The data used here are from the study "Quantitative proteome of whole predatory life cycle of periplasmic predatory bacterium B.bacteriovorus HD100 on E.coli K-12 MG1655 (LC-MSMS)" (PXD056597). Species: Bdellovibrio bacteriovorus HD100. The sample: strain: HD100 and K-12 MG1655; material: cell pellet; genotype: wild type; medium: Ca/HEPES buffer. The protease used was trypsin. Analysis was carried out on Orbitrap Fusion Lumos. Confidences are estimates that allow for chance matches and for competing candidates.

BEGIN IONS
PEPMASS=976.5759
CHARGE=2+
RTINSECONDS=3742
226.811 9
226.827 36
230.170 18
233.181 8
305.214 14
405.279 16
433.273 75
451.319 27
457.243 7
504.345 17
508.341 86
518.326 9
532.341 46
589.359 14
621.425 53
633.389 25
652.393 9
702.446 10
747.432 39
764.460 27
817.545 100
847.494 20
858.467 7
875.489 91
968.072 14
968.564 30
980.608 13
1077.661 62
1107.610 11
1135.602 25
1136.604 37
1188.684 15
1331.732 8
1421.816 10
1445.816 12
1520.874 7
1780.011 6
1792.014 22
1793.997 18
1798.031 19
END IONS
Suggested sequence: [TMTpro]-QVTNQPYPVIGK[TMTpro] - 99%
PTMs: a TMTpro tag on the N-terminus and a TMTpro tag on K12; Calculated monoisotopic mass: 1951.1388 Da; Mass error: -0.8 ppm; Explained intensity: 71%; Source protein: Putative pilus assembly transmembrane protein (PilQ, Q6MRH2); Residues: 363-374; Taxon: Bdellovibrio bacteriovorus; Measured neutral mass: 1951.137 Da
Identified fragments:
- 305.214: whole tag
- 405.279: a1
- 433.273: b1
- 451.319: y1
- 457.243: internal-PYPV
- 504.345: a2
- 508.341: y2
- 532.341: b2
- 621.425: y3
- 633.389: b3
- 747.432: b4
- 817.545: y5
- 847.494: a5
- 858.467: b5-NH3
- 875.489: b5
- 980.608: y6
- 1077.661: y7
- 1107.610: a7
- 1135.602: b7
- 1188.684: y8-NH3
- 1331.732: b9